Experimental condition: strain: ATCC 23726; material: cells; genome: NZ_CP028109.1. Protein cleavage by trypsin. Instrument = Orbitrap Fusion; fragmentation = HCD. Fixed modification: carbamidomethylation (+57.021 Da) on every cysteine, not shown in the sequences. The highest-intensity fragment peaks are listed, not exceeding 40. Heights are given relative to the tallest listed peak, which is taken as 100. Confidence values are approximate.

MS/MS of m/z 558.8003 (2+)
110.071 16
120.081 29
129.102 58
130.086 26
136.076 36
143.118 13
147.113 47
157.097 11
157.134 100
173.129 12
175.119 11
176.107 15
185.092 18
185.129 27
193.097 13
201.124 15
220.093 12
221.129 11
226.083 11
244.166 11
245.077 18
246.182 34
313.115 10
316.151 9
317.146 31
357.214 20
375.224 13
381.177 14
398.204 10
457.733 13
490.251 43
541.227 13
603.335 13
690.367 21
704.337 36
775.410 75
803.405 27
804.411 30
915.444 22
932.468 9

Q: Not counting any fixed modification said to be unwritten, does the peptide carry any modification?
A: No, none.

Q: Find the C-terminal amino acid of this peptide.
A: Lysine, i.e. K.

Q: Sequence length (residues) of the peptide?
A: 10 amino acid residues.

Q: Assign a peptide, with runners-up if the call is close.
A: ALQNSIDEVK (confidence 99%)

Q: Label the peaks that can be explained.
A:
129.10 y1-H2O
130.09 y1-NH3
147.11 y1
157.13 a2
173.13 internal-SI-CO
185.13 b2
201.12 internal-SI
245.08 internal-DE
246.18 y2
316.15 internal-SID
357.21 y3-H2O
375.22 y3
457.73 y8-H2O++
490.25 y4
603.34 y5
690.37 y6
804.41 y7
915.44 y8-NH3
932.47 y8

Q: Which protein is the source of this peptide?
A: Addiction module antitoxin, RelB/DinJ family (HMPREF0397_0682, D5RBU7), residues 69 to 78.

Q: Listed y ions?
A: y1, y2, y3, y4, y5, y6, y7 and y8.

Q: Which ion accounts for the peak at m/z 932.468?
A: Ion: y8. m/z: 932.468. Corresponds to the last 8 residues (QNSIDEVK), charge 1+.

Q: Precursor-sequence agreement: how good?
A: Since the calculated m/z is 558.7984, the error works out to +3.4 ppm.